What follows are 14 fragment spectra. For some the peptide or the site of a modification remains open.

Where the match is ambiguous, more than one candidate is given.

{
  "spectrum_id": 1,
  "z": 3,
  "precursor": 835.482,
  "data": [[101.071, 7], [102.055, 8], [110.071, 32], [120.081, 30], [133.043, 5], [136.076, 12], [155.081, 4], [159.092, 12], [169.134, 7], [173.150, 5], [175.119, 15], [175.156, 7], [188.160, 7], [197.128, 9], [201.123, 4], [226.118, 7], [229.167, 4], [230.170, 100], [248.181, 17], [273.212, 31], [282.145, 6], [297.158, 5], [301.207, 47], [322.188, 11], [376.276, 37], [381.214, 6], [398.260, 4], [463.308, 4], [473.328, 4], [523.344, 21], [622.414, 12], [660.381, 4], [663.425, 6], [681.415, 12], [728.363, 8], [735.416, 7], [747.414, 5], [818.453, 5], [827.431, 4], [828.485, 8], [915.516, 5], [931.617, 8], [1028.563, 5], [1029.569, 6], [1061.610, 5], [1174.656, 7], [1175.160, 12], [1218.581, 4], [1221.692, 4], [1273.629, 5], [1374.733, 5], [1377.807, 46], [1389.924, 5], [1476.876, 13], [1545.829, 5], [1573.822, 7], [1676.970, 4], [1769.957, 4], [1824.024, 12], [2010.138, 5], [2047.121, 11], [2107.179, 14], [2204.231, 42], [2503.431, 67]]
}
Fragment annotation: nothing assigned
Call: no peptide assigned
Precursor neutral mass: 2503.424 Da

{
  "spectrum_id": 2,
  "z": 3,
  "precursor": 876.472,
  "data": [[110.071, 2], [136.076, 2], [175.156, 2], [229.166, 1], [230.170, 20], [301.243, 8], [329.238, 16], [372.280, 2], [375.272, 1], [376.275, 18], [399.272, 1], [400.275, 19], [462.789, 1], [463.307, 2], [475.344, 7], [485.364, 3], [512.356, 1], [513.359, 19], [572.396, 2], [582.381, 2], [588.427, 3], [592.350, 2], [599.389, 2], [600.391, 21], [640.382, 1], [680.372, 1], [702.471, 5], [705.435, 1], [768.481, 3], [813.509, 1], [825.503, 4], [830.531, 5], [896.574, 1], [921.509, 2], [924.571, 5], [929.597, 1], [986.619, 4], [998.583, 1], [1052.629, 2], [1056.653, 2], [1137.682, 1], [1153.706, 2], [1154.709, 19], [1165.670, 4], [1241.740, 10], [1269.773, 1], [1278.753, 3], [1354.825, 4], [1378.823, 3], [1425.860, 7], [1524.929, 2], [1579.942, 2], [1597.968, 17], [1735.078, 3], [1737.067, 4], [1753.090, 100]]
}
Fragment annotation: y1+ at 376.275, y2+ at 463.307, y3+ at 592.350, y4+ at 705.435, y6+ at 921.509, Imm-Y at 136.076, intact tag at 230.170
Call: ELVDK[TMT6plex]ATNVVMNYSEIESK[TMT6plex] (0.80)
Precursor neutral mass: 2626.394 Da

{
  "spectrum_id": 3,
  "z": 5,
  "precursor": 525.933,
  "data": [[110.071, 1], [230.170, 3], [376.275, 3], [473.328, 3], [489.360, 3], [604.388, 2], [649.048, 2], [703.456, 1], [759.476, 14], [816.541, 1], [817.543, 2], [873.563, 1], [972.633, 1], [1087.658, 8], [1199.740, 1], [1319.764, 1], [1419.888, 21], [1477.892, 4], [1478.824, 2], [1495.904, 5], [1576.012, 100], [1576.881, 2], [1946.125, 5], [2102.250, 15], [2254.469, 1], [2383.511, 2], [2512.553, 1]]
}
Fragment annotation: y1+ at 376.275, y2+ at 473.328, y12+ at 2254.469, y13+ at 2383.511, y14+ at 2512.553, intact tag at 230.170
Call: LEEVK[TMT6plex]DK[TMT6plex]DGK[TMT6plex]PLLPK[TMT6plex] (0.75); alternatively [TMT6plex]-VLTGVFTK[TMT6plex]GRAGLVTPPPK[TMT6plex] (0.10)
Another sequence also explains some of the peaks.
Precursor neutral mass: 2624.629 Da

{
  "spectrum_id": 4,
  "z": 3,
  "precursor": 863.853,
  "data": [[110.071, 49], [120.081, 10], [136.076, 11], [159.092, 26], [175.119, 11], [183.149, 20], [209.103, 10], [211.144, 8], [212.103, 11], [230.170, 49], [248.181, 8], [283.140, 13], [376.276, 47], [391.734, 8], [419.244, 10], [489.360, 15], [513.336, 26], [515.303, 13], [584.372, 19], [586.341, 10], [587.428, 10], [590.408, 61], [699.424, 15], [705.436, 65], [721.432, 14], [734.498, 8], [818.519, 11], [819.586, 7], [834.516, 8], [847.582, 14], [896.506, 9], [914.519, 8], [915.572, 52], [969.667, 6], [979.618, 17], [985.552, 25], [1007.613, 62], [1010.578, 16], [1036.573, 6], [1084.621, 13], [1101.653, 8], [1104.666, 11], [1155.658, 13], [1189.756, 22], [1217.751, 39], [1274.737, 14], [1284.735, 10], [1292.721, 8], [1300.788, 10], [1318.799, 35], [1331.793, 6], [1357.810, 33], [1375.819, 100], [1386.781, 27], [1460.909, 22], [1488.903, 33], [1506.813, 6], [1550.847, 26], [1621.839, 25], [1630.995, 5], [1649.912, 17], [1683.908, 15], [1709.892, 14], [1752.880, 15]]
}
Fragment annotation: y1+ at 376.276, y2+ at 489.360, y3+ at 590.408, y4+ at 705.436, y5+ at 818.519, y6+ at 915.572, y7+ at 1101.653, b1+ at 587.428, b2+ at 734.498, b3+ at 847.582, b4+ at 1007.613, b5+ at 1104.666, b6+ at 1217.751, b7+ at 1318.799, b8+ at 1375.819, b9+ at 1488.903, y7-NH3+ at 1084.621, b7-H2O+ at 1300.788, b8-H2O+ at 1357.810, a3+ at 819.586, a4+ at 979.618, a6+ at 1189.756, a9+ at 1460.909, internal PL-CO at 183.149, internal PL at 211.144, Imm-F at 120.081, Imm-W at 159.092, intact tag at 230.170
Call: [TMT6plex]-K[TMT6plex]FIC[Carbamidomethyl]PLTGLWPIN[Deamidated]TLK[TMT6plex] (0.99)
Mods: a TMT 6/10/11-plex tag on the N-terminus, a TMT 6/10/11-plex tag on K1, carbamidomethylation on C4, deamidation on N13 and a TMT 6/10/11-plex tag on K16; Chemical formula: C115[13C]12H204N23[15N]3O28S; Monoisotopic mass: 2588.5373 Da; Matched intensity: 62%; Precursor neutral mass: 2588.537 Da

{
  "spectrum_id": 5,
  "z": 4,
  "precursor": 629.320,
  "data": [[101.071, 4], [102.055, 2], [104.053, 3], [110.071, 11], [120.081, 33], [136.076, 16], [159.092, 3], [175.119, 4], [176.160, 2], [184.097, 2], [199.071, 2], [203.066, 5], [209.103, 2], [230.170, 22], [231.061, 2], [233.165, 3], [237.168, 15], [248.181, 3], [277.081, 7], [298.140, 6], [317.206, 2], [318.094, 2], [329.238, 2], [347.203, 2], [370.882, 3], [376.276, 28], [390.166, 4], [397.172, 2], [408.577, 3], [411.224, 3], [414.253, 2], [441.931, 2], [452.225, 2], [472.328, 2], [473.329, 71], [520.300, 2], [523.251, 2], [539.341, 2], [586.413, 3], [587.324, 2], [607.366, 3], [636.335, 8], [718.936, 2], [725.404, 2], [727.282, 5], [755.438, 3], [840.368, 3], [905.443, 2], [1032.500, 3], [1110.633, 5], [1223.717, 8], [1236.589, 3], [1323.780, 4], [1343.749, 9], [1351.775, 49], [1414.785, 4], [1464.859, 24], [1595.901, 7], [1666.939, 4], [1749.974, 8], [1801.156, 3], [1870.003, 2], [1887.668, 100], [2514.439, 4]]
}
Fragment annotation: y1+ at 376.276, y2+ at 473.329, y2++ at 237.168, y6+ at 905.443, b4+ at 411.224, b7+ at 636.335, b11+ at 1032.500, b13+ at 1236.589, internal PEA at 298.140, internal SDD at 318.094, internal PPSD at 397.172, internal PEAPAG at 523.251, Imm-E at 102.055, Imm-F at 120.081, intact tag at 230.170
Call: IPEAPAGPPSDFGLFLSDDDPK[TMT6plex] (0.90)
Mods: a TMT 6/10/11-plex tag on K22; Chemical formula: C112[13C]4H173N24[15N]O37; Monoisotopic mass: 2513.2529 Da; Matched intensity: 37%; Precursor neutral mass: 2513.251 Da

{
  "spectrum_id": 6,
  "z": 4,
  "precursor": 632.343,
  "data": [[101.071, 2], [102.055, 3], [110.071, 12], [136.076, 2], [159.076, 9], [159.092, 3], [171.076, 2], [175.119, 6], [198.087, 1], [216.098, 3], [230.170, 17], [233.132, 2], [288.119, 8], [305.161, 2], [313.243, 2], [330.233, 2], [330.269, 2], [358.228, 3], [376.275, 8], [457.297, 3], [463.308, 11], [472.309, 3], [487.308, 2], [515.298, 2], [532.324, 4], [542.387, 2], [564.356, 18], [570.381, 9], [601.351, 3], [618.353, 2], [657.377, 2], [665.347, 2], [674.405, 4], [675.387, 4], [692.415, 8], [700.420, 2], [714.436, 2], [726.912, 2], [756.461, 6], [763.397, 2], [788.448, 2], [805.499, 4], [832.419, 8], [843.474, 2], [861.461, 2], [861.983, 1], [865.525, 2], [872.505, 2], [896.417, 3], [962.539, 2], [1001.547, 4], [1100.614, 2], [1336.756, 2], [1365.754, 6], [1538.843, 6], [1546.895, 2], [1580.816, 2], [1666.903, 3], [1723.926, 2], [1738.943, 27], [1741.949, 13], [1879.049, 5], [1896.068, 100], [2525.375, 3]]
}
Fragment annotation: y1+ at 376.275, y2+ at 463.308, y3+ at 564.356, y4+ at 692.415, y5+ at 805.499, b2+ at 159.076, b3+ at 288.119, b6+ at 872.505, b7+ at 1001.547, b8+ at 1100.614, y4-H2O+ at 674.405, y4-NH3+ at 675.387, internal NK[TMT6plex]E at 601.351, internal NK[TMT6plex]EV at 700.420, internal ELNK[TMT6plex] at 714.436, Imm-Q at 101.071, Imm-E at 102.055, intact tag at 230.170
Call: SAELNK[TMT6plex]EVSTNTAM[Oxidation]IQTSK[TMT6plex] (0.99)
Mods: a TMT 6/10/11-plex tag on K6, oxidation on M14 and a TMT 6/10/11-plex tag on K19; Chemical formula: C100[13C]8H186N26[15N]2O38S; Monoisotopic mass: 2525.3413 Da; Matched intensity: 29%; Precursor neutral mass: 2525.343 Da

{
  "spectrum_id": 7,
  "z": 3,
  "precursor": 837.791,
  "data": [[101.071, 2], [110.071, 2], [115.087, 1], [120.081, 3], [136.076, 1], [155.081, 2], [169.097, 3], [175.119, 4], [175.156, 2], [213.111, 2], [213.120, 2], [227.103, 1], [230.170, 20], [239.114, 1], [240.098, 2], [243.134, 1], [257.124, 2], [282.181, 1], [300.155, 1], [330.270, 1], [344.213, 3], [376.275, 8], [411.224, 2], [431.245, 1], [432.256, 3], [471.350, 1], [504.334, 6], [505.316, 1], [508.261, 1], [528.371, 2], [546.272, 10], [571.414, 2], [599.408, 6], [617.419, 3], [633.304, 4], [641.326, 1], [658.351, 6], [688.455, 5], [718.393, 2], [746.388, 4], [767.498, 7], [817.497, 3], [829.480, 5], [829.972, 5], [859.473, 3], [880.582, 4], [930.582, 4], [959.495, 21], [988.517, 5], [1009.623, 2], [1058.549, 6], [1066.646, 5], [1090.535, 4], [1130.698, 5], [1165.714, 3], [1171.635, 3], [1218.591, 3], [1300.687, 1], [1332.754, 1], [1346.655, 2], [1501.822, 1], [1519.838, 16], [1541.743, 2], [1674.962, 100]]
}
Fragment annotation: y1+ at 175.119, y4+ at 432.256, y6+ at 658.351, y9+ at 959.495, y10+ at 1090.535, y11+ at 1218.591, y12+ at 1346.655, b2+ at 471.350, b3+ at 528.371, b4+ at 599.408, b6+ at 767.498, b7+ at 880.582, b8+ at 1009.623, b8++ at 505.316, b9+ at 1066.646, b10+ at 1165.714, y6-NH3+ at 641.326, a1+ at 330.270, a4+ at 571.414, internal PAL at 282.181, internal LEG at 300.155, internal PALE at 411.224, Imm-Q at 101.071, Imm-F at 120.081, intact tag at 230.170
Call: K[TMT6plex]LGAPALEGVQQMPGFPEGSLR (0.85); alternatively [TMT6plex]-KLGAPALEGVQQMPGFPEGSLR (0.15)
Too few site-determining ions to place the modification firmly.
Mods: a TMT 6/10/11-plex tag on K1; Chemical formula: C109[13C]4H184N29[15N]O32S; Monoisotopic mass: 2510.3518 Da; Matched intensity: 32%; Precursor neutral mass: 2510.351 Da

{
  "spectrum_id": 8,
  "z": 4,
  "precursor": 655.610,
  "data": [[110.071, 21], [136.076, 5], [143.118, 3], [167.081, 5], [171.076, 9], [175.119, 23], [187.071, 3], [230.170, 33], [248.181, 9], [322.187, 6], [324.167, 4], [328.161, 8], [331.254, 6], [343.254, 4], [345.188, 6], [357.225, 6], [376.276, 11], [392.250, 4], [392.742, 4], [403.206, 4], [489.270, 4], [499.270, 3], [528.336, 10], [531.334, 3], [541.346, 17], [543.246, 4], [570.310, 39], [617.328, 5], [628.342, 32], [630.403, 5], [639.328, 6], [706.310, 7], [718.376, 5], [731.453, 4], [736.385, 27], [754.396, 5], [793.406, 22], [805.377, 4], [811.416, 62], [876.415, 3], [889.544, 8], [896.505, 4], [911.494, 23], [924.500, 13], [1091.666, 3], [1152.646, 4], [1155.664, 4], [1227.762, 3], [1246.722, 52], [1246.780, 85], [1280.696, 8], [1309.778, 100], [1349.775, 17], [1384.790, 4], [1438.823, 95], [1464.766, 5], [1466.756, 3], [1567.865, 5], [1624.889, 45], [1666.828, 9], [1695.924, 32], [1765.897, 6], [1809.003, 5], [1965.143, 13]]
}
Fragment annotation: y1+ at 175.119, y3+ at 345.188, y6+ at 628.342, y9+ at 911.494, y12+ at 1438.823, y13+ at 1567.865, y14+ at 1624.889, y15+ at 1695.924, y16+ at 1809.003, b4+ at 570.310, b6+ at 754.396, b7+ at 811.416, b8+ at 924.500, y3-NH3+ at 328.161, b6-H2O+ at 736.385, b7-H2O+ at 793.406, a8+ at 896.505, internal P[Oxidation]G at 171.076, internal GE at 187.071, internal P[Oxidation]GK[TMT6plex] at 528.336, intact tag at 230.170
Call: [TMT6plex]-GP[Oxidation]P[Oxidation]GPSGLAGEP[Oxidation]GK[TMT6plex]P[Oxidation]GIP[Oxidation]GLP[Oxidation]GR (0.70)
Precursor neutral mass: 2618.411 Da

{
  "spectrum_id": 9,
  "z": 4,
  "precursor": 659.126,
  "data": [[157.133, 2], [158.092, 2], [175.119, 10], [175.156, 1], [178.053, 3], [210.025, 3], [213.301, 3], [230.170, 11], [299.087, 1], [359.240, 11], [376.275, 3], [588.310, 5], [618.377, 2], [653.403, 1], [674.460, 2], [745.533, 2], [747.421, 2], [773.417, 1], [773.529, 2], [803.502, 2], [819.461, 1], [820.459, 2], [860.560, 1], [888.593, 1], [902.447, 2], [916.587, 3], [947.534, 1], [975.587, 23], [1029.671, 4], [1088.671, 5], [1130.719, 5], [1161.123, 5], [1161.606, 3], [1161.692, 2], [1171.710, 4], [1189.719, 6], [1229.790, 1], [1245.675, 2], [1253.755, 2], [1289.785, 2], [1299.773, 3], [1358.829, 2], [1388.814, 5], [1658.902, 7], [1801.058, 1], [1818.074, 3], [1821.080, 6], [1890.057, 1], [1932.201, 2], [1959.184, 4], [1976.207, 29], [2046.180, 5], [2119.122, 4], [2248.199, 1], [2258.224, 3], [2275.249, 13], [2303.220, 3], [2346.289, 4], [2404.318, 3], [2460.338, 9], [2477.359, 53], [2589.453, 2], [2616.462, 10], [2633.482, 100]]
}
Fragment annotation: y1+ at 175.119, y3+ at 359.240, y5+ at 588.310, y9+ at 1245.675, y12++ at 773.417, y13+ at 1658.902, b2+ at 674.460, b3+ at 773.529, b4+ at 860.560, b5+ at 975.587, b6+ at 1088.671, b7+ at 1189.719, b9+ at 1388.814, b13+ at 2046.180, b15+ at 2275.249, b16+ at 2346.289, b17+++ at 820.459, y1-NH3+ at 158.092, b7-H2O+ at 1171.710, b8-H2O+ at 1299.773, b15-NH3+ at 2258.224, a3+ at 745.533, precursor+ at 2633.482, intact tag at 230.170
Call: [TMT6plex]-SK[TMT6plex]VSDLTQAANK[TMT6plex]N[Deamidated]NDALR (0.75); alternatively [TMT6plex]-SK[TMT6plex]VSDLTQAAN[Deamidated]K[TMT6plex]NNDALR (0.20)
Too few site-determining ions to place the modification firmly.
Precursor neutral mass: 2632.475 Da

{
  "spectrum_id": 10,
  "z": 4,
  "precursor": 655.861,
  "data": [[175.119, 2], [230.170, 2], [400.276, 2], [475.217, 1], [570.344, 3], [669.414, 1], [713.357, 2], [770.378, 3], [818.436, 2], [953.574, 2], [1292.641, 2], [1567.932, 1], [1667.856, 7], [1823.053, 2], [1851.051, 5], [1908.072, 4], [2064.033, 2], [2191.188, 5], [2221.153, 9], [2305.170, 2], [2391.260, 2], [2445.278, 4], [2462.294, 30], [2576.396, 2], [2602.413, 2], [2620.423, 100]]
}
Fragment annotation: y1+ at 175.119, y7+ at 713.357, y8+ at 770.378, y15+ at 1667.856, y21+ at 2221.153, b2+ at 400.276, b4+ at 570.344, b5+ at 669.414, b8+ at 953.574, b15+ at 1851.051, b16+ at 1908.072, b19+ at 2191.188, a15+ at 1823.053, precursor+ at 2620.423, intact tag at 230.170
Call: [TMT6plex]-GLP[Oxidation]GVAGRP[Oxidation]GAK[TMT6plex]GP[Oxidation]EGP[Oxidation]P[Oxidation]GPTGR (0.25); alternatively [TMT6plex]-GLP[Oxidation]GVAGRP[Oxidation]GAK[TMT6plex]GP[Oxidation]EGPP[Oxidation]GP[Oxidation]TGR (0.15)
Too few site-determining ions to place the modification firmly.
Precursor neutral mass: 2619.415 Da

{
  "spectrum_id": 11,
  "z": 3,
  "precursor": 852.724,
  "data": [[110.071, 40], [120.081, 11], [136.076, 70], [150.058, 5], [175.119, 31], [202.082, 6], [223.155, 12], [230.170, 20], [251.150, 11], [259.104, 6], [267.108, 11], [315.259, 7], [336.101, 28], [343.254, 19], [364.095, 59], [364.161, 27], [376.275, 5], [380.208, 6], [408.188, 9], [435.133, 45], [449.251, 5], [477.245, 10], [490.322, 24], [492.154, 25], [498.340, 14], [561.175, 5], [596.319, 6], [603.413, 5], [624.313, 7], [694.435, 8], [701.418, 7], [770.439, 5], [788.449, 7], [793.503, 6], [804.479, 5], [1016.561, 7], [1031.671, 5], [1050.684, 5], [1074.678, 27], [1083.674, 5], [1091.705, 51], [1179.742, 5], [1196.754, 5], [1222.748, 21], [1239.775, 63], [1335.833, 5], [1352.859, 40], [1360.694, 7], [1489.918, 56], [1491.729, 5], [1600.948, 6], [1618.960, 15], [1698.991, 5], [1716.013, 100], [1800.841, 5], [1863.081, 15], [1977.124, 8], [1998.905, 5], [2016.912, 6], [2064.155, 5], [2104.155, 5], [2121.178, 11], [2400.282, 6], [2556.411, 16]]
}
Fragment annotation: y1+ at 150.058, b1+ at 343.254, b2+ at 490.322, b4+ at 701.418, b5+ at 788.449, b7+ at 1016.561, b10+ at 1360.694, b11+ at 1491.729, b14+ at 1800.841, b16+ at 2016.912, b5-H2O+ at 770.439, b16-H2O+ at 1998.905, a1+ at 315.259, Imm-H at 110.071, Imm-F at 120.081, Imm-Y at 136.076, intact tag at 230.170
Call: [TMT6plex]-LFPNSLDQTDMHGDSEYNIM (0.95)
Mods: a TMT 6/10/11-plex tag on the N-terminus; Chemical formula: C107[13C]4H167N26[15N]O38S2; Monoisotopic mass: 2555.1511 Da; Matched intensity: 23%; Precursor neutral mass: 2555.150 Da

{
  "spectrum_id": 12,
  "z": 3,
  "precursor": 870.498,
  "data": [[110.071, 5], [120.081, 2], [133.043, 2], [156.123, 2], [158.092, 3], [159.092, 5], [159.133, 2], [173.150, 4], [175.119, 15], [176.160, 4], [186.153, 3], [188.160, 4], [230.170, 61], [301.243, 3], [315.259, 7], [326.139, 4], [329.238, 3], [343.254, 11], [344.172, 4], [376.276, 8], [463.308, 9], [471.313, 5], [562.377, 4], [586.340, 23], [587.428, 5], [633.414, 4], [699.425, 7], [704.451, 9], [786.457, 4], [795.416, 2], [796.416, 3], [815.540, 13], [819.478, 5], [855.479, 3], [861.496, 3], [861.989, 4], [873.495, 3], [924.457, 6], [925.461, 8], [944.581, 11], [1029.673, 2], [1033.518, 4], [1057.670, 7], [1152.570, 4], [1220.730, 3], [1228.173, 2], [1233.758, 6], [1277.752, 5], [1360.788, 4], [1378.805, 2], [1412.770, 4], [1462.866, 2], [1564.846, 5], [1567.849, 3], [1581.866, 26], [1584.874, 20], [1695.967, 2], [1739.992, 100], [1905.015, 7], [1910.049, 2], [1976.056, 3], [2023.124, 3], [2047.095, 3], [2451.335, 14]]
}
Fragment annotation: y1+ at 376.276, y2+ at 463.308, y3+ at 562.377, y4+ at 633.414, y5+ at 704.451, y6+ at 819.478, y8+ at 1233.758, y10+ at 1462.866, y14+ at 1910.049, y15+ at 2023.124, b1+ at 343.254, b2+ at 471.313, b3+ at 586.340, b4+ at 699.425, b5+ at 786.457, b6+ at 873.495, b7+ at 1033.518, b13+ at 1905.015, b14+ at 1976.056, b15+ at 2047.095, b6-H2O+ at 855.479, a1+ at 315.259, Imm-C(cam) at 133.043, intact tag at 230.170
Call: [TMT6plex]-LQDLSSC[Carbamidomethyl]ITQGK[TMT6plex]DAAVSK[TMT6plex] via the M+1 peak (0.90)
Mods: a TMT 6/10/11-plex tag on the N-terminus, carbamidomethylation on C7, a TMT 6/10/11-plex tag on K12 and a TMT 6/10/11-plex tag on K18; Chemical formula: C103[13C]12H197N26[15N]3O36S; Monoisotopic mass: 2607.4510 Da; Matched intensity: 37%; Precursor neutral mass: 2608.472 Da (M+1 peak)

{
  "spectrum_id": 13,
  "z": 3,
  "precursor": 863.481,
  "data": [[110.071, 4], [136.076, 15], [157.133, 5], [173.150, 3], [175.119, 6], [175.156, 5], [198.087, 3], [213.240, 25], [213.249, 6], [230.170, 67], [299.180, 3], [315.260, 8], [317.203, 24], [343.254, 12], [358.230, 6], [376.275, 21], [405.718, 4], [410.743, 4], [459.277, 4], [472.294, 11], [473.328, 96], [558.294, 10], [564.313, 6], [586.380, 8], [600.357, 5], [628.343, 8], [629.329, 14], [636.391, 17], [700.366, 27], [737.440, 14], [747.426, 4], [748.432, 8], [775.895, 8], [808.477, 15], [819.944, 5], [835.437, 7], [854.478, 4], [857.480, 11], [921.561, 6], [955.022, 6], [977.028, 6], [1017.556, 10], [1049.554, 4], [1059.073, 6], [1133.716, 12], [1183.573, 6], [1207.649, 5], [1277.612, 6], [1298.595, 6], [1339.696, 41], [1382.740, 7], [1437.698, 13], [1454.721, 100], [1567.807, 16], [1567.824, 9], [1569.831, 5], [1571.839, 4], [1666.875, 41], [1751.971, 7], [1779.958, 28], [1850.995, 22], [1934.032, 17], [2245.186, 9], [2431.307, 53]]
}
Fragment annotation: y1+ at 376.275, y2+ at 473.328, y3+ at 636.391, y4+ at 737.440, y5+ at 808.477, y6+ at 921.561, y8+ at 1133.716, y17+ at 2245.186, b1+ at 343.254, b2+ at 472.294, b3+ at 600.357, b4+ at 747.426, b7++ at 564.313, b9+ at 1339.696, b10+ at 1454.721, b11+ at 1567.807, b12+ at 1666.875, b13+ at 1779.958, b14+ at 1850.995, b8-NH3+ at 1207.649, b10-NH3+ at 1437.698, b11-NH3++ at 775.895, b15-H2O+ at 1934.032, a1+ at 315.260, a13+ at 1751.971, precursor-NH3+++ at 857.480, Imm-H at 110.071, Imm-Y at 136.076, intact tag at 230.170, b4+ isotope at 748.432
Call: [TMT6plex]-IEQFHSRPDDIVIATYPK[TMT6plex] via the M+1 peak (0.99)
Mods: a TMT 6/10/11-plex tag on the N-terminus and a TMT 6/10/11-plex tag on K18; Chemical formula: C113[13C]8H189N27[15N]2O33; Monoisotopic mass: 2586.4212 Da; Matched intensity: 67%; Precursor neutral mass: 2587.421 Da (M+1 peak)

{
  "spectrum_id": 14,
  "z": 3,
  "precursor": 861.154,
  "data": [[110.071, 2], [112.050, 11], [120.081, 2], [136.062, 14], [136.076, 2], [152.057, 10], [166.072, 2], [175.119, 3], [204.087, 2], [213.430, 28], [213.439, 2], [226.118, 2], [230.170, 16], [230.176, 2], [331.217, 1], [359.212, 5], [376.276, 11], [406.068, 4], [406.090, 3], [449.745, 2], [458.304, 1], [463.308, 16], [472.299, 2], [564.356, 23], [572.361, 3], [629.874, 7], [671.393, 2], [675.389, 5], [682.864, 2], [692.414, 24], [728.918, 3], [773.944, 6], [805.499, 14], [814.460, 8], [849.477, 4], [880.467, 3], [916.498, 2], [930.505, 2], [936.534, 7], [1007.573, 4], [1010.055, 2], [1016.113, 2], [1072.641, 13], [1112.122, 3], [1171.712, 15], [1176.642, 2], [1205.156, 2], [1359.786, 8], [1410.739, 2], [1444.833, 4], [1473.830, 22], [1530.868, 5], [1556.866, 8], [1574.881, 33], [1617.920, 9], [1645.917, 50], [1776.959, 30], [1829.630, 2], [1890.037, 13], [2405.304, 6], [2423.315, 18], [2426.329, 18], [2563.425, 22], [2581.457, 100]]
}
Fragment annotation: y1+ at 376.276, y2+ at 463.308, y3+ at 564.356, y4+ at 692.414, y5+ at 805.499, y6+ at 936.534, y7+ at 1007.573, y11+ at 1410.739, y16++ at 1112.122, b1+ at 359.212, b2+ at 472.299, b5+ at 1072.641, b6+ at 1171.712, b7++ at 629.874, b8+ at 1359.786, b9+ at 1473.830, b10+ at 1574.881, b11+ at 1645.917, b12+ at 1776.959, b13+ at 1890.037, y4-NH3+ at 675.389, b8-H2O++ at 671.393, b10-H2O+ at 1556.866, b11-H2O++ at 814.460, b12-NH3++ at 880.467, a1+ at 331.217, a11+ at 1617.920, precursor+ at 2581.457, intact tag at 230.170
Call: [TMT6plex]-ELNK[TMT6plex]EVSTNTAMIQTSK[TMT6plex] (0.99)
Mods: a TMT 6/10/11-plex tag on the N-terminus, a TMT 6/10/11-plex tag on K4 and a TMT 6/10/11-plex tag on K17; Chemical formula: C102[13C]12H196N25[15N]3O36S; Monoisotopic mass: 2580.4401 Da; Matched intensity: 70%; Precursor neutral mass: 2580.440 Da

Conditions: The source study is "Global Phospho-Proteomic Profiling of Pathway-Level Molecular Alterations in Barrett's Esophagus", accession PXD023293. The material is from Homo sapiens. Pilot study mapping proteome and phosphoproteome changes in Barrett's esophagus lesions versus paired adjacent normal squamous tissue and biopsies from non-Barrett's patients. Two cohorts of ten biopsies each (discovery, deeply fractionated; validation, shallow) were TMT-multiplexed, with phosphopeptide enrichment. Protease: trypsin. For these measurements the instrument was Q Exactive HF-X. Fragment m/z values are singly charged equivalents where a charge could be assigned, and as recorded otherwise.